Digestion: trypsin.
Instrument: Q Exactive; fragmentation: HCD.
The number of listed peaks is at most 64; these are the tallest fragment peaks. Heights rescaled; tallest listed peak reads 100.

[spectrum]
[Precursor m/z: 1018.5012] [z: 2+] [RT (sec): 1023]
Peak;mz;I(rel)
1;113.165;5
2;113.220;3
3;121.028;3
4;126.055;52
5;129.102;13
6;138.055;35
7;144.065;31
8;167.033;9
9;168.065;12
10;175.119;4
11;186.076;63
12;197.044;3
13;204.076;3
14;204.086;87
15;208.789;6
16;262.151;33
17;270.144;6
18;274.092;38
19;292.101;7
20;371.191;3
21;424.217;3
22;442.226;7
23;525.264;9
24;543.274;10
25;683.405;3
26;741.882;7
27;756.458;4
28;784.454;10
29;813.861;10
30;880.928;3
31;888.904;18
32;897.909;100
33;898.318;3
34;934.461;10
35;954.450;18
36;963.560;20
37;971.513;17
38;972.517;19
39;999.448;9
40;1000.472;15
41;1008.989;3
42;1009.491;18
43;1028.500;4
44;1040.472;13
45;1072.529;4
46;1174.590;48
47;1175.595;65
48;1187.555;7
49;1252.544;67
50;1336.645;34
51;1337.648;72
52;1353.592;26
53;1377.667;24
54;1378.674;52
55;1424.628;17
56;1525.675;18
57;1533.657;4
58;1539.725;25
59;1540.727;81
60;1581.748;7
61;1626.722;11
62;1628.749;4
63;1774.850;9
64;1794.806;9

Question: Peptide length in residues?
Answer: 19 residues.

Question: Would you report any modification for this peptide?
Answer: No reportable modification.

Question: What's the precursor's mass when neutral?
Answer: With 1.00728 as the proton mass, (m/z − 1.00728) × 2 = 2034.988 Da.

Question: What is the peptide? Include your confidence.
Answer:
- KLPATTATPDSSKTEMDSR - almost certain

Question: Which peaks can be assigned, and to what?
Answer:
y1 175.12
y2 262.15
y9 1040.47
y11 1252.54
y12 1353.59
y13 1424.63
y14 1525.68
y15 1626.72
y15(2+) 813.86
y17 1794.81
y17(2+) 897.91
y18(2+) 954.45
b7 683.41
b8 784.45
b17 1774.85
y17-H2O(2+) 888.90
a8 756.46
parent-H2O(2+) 1009.49
PAT internal 270.14
PATT internal 371.19
PATTA internal 442.23
PATTAT internal 543.27

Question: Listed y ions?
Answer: y1, y2, y9, y11, y12, y13, y14, y15, y17 and y18.